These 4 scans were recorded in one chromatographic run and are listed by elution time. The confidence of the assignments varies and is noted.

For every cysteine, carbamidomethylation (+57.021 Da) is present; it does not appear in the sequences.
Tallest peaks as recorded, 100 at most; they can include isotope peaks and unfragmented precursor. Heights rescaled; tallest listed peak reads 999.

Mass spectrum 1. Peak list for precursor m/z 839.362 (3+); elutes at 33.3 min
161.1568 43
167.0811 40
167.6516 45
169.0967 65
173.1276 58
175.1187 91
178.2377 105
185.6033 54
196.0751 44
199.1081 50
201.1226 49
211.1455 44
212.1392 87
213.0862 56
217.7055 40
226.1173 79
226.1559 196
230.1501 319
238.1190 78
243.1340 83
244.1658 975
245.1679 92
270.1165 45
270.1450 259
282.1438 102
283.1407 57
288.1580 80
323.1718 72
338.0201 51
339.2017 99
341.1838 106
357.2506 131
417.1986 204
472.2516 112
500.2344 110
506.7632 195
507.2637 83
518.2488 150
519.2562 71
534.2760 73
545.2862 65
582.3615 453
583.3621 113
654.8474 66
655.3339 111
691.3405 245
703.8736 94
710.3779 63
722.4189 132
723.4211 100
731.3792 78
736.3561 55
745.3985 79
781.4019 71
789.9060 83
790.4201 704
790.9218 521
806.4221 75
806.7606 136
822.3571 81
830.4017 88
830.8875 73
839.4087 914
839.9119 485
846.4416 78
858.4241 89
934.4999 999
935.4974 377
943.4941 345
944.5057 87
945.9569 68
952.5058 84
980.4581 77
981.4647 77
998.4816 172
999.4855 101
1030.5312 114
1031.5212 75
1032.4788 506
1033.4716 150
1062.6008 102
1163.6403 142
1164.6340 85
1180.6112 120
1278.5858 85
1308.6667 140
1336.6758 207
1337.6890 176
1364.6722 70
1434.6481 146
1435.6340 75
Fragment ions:
y1: 175.1187
y5: 545.2862
y7: 745.3985
y8: 846.4416
y9: 943.4941
y9++: 472.2516
y12: 1278.5858
b4: 341.1838
y10-H3PO4++: 506.7632
y12-H3PO4: 1180.6112
y14-H3PO4: 1364.6722
y15-H3PO4++: 731.3792
b4-H2O: 323.1718
a3: 212.1392
y10-H3PO4++ M+1: 507.2637
y9 M+1: 944.5057
Sequence: AAPTTSSSSS(ph)PPSPAS(ph)PTSLNQGAR
Confidence in the match: 0.35
Alternatives: AAPTTSS(ph)SSSPPSPAS(ph)PTSLNQGAR 0.10; AAPTTSSSS(ph)SPPSPAS(ph)PTSLNQGAR 0.10; AAPTTSSS(ph)SSPPSPAS(ph)PTSLNQGAR 0.10
The peaks do not settle the modification site.

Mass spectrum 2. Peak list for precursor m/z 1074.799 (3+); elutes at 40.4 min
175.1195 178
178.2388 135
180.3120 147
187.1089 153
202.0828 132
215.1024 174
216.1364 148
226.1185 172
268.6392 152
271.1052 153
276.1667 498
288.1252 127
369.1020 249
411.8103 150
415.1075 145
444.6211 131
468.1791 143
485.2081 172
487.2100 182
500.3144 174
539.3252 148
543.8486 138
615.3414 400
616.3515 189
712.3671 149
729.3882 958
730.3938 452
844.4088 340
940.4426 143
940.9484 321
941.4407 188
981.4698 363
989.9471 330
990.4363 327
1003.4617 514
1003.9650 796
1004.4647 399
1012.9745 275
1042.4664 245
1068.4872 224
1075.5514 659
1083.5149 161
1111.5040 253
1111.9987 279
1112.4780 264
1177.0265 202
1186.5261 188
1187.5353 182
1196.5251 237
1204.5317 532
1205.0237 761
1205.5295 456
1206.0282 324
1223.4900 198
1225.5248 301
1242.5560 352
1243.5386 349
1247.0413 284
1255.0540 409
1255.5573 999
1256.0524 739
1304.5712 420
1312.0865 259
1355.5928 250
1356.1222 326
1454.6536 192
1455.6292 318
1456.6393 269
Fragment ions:
y1: 175.1195
y2: 276.1667
y5: 615.3414
y6: 729.3882
y7: 844.4088
y8: 981.4698
y10: 1242.5560
y12: 1454.6536
b2: 215.1024
b10: 990.4363
y6-NH3: 712.3671
y10-NH3: 1225.5248
y17-H3PO4++: 1003.4617
y19-H3PO4++: 1111.5040
y21-H3PO4++: 1204.5317
y22-H3PO4++: 1255.0540
y26-H3PO4++: 1455.6292
b5-H2O: 485.2081
a2: 187.1089
internal NS: 202.0828
internal PQ: 226.1185
y6 M+1: 730.3938
y17-H3PO4++ M+1: 1003.9650
y17-H3PO4++ M+2: 1004.4647
y19-H3PO4++ M+1: 1111.9987
y21-H3PO4++ M+1: 1205.0237
y21-H3PO4++ M+2: 1205.5295
y21-H3PO4++ M+3: 1206.0282
y22-H3PO4++ M+1: 1255.5573
y22-H3PO4++ M+2: 1256.0524
Sequence: VDNSSLTGESEPQTRS(ph)PDCTHDNPLETR
Confidence in the match: 0.90
Alternatives: VDNSSLTGESEPQT(ph)RSPDCTHDNPLETR 0.10
The peaks do not settle the modification site.
PTMs: phosphorylation on S16
Species: Mus musculus

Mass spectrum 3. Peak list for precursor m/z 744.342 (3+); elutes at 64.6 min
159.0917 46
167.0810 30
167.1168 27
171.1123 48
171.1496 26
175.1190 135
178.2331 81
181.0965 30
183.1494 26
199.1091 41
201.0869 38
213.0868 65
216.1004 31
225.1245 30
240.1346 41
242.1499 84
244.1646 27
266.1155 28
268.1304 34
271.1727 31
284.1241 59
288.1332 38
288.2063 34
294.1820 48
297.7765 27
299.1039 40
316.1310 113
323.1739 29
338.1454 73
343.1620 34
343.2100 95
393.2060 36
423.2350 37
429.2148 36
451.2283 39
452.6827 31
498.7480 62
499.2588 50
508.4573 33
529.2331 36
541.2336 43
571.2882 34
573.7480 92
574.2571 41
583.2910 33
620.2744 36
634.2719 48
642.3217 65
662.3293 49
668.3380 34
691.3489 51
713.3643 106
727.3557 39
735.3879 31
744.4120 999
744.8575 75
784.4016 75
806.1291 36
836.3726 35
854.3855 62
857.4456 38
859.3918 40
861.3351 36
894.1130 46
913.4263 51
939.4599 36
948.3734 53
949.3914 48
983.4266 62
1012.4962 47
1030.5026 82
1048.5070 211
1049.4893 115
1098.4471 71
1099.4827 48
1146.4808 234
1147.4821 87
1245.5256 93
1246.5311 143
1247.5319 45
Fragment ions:
y1: 175.1190
y3: 343.2100
y7: 861.3351
y8: 948.3734
y10: 1146.4808
y10++: 573.7480
b2: 316.1310
b3: 429.2148
b5: 571.2882
b6: 642.3217
b7: 713.3643
b8: 784.4016
b9: 913.4263
y5-H3PO4: 499.2588
y6-H3PO4: 662.3293
y10-H3PO4: 1048.5070
a2: 288.1332
internal AAAE: 343.1620
imm. W: 159.0917
y10 M+1: 1147.4821
Sequence: WEIAAAAAETAPTSTYSS(ph)PAR
Confidence in the match: 0.75
Alternatives: WEIAAAAAETAPTSTYS(ph)SPAR 0.20
The peaks do not settle the modification site.
Species: Mus musculus

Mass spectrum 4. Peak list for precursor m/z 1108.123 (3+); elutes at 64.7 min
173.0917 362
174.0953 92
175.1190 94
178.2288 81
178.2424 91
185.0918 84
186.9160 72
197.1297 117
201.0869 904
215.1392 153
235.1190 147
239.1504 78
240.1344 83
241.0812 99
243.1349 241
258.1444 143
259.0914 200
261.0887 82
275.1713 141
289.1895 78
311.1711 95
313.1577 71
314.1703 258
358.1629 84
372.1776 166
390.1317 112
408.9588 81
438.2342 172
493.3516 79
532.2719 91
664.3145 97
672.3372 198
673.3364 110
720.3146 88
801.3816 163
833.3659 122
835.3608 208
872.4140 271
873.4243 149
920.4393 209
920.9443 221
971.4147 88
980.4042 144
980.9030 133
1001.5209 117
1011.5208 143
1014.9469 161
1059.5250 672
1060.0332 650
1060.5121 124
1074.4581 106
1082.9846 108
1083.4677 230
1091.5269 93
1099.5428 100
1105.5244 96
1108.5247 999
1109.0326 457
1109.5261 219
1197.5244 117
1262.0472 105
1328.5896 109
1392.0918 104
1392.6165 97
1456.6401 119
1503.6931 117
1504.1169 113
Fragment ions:
y2: 275.1713
y3: 438.2342
y5: 672.3372
y6: 801.3816
y7: 872.4140
y11++: 720.3146
b2: 201.0869
b3: 314.1703
b10: 1197.5244
y2-NH3: 258.1444
a2: 173.0917
internal EEV: 358.1629
internal ELE: 372.1776
internal EEM: 390.1317
a2 M+1: 174.0953
y5 M+1: 673.3364
y7 M+1: 873.4243
Sequence: AELEEMEEVHPSDEEEEET(ph)KAESFYQK
Confidence in the match: 0.50
Alternatives: AELEEMEEVHPS(ph)DEEEEETKAESFYQK 0.40
The peaks do not settle the modification site.
Species: Mus musculus

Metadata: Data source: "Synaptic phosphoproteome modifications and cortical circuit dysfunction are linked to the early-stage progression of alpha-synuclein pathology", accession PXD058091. Material from Mus musculus was analysed. Sample details: strain: C57; material: sensorimotor cortex homogenate; treatment: monomeric alpha-synuclein (control); time: 3 months post-injection; extract: phosphopeptide enrichment (PolyMAC). Digestion protease: trypsin. The spectra come from Orbitrap Fusion Lumos, and fragmentation was by HCD.